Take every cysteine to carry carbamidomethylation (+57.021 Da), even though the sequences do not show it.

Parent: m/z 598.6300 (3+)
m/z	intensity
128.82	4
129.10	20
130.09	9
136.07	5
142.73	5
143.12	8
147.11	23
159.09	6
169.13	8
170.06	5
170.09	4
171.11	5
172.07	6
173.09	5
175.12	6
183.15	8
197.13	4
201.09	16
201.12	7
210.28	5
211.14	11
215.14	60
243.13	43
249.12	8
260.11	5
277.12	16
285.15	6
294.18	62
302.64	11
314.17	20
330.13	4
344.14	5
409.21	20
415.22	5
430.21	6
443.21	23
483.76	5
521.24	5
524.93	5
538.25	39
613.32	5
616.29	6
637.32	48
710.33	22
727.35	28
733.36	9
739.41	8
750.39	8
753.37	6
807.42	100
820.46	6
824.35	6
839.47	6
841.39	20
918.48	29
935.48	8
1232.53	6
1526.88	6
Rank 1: LEAELGNMQGLVEDFK at M+1 (confidence 85%)
Molecular formula: C78H125N19O27S
Monoisotopic mass: 1791.8713 Da
Bonds covered: 13 of 15
Stretches of unproven order: L1-E2, L5-G6
Labelled peaks:
mz,ion
129.10,y1-H2O
130.09,y1-NH3
143.12,int. LG-CO
147.11,y1
171.11,int. LG
172.07,int. GN
173.09,int. EA-CO
201.09,int. EA
215.14,a2
243.13,b2
260.11,int. MQ
285.15,int. LGN
294.18,y2
314.17,b3
330.13,int. EAE
344.14,int. VED
409.21,y3
415.22,a4
430.21,int. MQGL
443.21,b4
538.25,y4
613.32,b6
637.32,y5
710.33,b7-NH3
727.35,b7
750.39,y6
807.42,y7
841.39,b8-NH3
935.48,y8

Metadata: Origin (species): Homo sapiens. The sample: strain: OVISE; material: cultured cells; genotype: ARID1A mutant with tet-inducible wild-type ARID1A; treatment: doxycycline (ARID1A induction); dose: 1 µg/ml; time: 96 h; medium: RPMI 1640 with 10% fetal calf serum. Peptides were produced with trypsin as the protease. Precursors were fragmented using HCD.